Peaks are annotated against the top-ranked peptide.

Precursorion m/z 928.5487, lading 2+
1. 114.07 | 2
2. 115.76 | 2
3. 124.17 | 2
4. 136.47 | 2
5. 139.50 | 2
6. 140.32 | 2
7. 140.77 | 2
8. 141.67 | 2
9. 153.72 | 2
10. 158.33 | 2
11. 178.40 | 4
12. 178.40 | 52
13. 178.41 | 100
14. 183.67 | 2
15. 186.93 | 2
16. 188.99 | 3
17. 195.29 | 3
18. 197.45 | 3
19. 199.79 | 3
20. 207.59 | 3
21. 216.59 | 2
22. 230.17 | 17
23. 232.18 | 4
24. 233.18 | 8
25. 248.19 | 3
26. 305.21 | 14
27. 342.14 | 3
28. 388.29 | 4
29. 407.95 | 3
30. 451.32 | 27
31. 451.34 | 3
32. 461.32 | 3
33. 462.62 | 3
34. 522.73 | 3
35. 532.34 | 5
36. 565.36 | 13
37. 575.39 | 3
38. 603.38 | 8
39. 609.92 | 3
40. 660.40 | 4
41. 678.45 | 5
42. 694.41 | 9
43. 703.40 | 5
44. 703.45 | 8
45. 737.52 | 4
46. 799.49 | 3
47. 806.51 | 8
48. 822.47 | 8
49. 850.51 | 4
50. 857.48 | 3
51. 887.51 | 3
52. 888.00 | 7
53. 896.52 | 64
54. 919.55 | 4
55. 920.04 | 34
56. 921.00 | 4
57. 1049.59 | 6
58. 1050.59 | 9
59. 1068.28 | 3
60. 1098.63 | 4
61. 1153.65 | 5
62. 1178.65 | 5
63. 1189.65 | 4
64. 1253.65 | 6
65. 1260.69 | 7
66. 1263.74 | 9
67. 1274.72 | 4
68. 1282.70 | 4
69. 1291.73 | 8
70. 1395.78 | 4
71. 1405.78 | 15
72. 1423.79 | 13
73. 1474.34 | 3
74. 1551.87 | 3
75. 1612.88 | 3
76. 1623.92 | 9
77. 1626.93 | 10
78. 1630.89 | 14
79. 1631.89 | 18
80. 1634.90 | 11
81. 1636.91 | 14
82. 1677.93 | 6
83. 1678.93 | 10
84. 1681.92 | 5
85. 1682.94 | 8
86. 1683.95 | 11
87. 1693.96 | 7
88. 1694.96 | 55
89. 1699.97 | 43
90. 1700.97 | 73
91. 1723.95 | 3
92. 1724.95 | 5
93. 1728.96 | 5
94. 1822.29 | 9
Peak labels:
y1	451.32
y2	565.36
y3	678.45
y4	806.51
y7	1153.65
y8	1282.70
y9	1395.78
b1	461.32
b3	703.45
b4	850.51
b6	1050.59
b7	1178.65
b8	1291.73
b9	1405.78
b9²⁺	703.40
b8-NH3	1274.72
a8	1263.74
prec-H2O²⁺	919.55
prec-NH3²⁺	920.04
intact tag	305.21
Best match: (tmtpro)-RIEFAEQINK(tmtpro) - 99%
Modifications: a TMTpro tag on the N-terminus and a TMTpro tag on K10; Chemical formula: C71[13C]14H140N18[15N]4O23; Theoretical neutral mass: 1855.0813 Da; Share of listed intensity explained: 20%; Protein match: Pinin (PNN, Q9H307); Protein positions: 271-280; Precursor neutral mass: 1855.083 Da; Order taken from the database: A5-E6

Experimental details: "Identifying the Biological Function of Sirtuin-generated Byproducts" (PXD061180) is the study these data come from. Species: Homo sapiens. Enzymatic digestion was performed using trypsin. Acquisition: HCD on Orbitrap Fusion Lumos.